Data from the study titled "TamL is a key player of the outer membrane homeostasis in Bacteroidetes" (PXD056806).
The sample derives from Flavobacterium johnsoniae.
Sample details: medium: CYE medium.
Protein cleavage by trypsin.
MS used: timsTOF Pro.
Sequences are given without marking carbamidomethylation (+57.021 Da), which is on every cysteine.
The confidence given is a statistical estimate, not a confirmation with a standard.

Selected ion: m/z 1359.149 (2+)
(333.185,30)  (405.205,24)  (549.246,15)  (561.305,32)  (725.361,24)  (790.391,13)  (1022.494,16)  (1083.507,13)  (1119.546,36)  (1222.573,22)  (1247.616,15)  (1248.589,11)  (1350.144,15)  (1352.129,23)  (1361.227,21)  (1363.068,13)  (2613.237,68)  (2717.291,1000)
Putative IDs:
1) LYAQQWTEVQYPQETQYDLTGR	toss-up, 60%
2) other	toss-up, 40%
Precursor neutral mass: 2716.283 Da
Fragment ions:
333.185	y3
561.305	y5
790.391	b6
1119.546	b9
1247.616	b10
1350.144	prec-H2O²⁺
2717.291	prec